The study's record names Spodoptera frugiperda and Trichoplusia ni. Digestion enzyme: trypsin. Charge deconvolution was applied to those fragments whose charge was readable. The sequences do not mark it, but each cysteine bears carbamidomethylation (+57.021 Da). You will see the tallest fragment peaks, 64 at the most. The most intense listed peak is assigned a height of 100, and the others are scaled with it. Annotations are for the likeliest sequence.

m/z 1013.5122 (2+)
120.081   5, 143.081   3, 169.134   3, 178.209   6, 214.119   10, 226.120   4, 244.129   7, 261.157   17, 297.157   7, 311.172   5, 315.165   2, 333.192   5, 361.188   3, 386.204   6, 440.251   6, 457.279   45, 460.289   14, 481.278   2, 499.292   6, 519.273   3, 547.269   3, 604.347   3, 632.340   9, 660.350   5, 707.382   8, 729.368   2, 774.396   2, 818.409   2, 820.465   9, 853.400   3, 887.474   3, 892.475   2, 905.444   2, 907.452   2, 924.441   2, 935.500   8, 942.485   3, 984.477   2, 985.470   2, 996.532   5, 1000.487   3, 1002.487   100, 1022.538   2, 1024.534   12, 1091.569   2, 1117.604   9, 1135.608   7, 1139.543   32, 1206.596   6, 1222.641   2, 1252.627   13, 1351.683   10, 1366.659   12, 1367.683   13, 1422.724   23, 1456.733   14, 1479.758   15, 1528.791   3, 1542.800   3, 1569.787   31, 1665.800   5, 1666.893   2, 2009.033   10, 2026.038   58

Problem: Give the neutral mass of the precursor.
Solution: Applying (m/z − 1.00728) × 2 yields 2025.010 Da.

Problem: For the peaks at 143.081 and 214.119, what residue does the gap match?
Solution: Measured gap 71.038 versus residue mass 71.037: a match to alanine (A).

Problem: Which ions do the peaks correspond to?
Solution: y4 460.289 | y6 632.340 | y8 818.409 | y9 905.444 | y10 1002.487 | y11 1139.543 | y12 1252.627 | y13 1366.659 | y14 1479.758 | y17++ 942.485 | b2 143.081 | b3 214.119 | b4 361.188 | b5 547.269 | b6 660.350 | b7 774.396 | b8 887.474 | b9 1024.534 | y10-H2O 984.477 | y10-NH3 985.470 | a4 333.192 | a5 519.273 | Imm-F 120.081

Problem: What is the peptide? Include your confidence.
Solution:
* AAAFWLNLHPSGEGDLATR (secure)